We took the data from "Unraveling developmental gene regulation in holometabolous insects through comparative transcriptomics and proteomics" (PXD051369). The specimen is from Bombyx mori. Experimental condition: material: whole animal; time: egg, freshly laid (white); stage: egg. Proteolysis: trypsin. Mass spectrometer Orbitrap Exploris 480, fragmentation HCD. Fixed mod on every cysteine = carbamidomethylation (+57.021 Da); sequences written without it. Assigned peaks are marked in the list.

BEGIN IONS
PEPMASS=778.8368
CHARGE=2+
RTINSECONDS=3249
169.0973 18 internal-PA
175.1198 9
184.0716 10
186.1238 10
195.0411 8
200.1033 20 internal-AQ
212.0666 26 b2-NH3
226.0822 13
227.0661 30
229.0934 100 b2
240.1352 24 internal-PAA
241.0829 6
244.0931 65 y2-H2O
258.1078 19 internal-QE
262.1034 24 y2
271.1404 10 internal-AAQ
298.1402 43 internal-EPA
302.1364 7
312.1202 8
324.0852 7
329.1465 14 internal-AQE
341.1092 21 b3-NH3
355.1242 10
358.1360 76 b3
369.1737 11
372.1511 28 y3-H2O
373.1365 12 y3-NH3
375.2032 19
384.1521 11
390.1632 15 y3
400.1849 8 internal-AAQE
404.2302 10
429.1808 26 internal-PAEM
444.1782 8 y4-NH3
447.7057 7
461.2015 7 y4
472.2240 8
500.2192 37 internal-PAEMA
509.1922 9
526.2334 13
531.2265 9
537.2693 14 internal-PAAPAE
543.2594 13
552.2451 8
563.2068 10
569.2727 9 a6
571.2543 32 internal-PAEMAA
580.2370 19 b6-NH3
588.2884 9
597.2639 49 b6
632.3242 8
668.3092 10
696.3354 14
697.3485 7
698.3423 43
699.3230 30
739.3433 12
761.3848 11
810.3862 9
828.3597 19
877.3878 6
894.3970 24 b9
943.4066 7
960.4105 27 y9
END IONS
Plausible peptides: {"NNEPAAPAEMAAQEN": "99%"}
Intensity explained: 64% | Bonds covered: 7 of 14 | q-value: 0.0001 | Protein match: T-complex protein 1 subunit gamma (101744569, A0A8R1WM51) | Species: Bombyx mori | Measured neutral mass: 1555.659 Da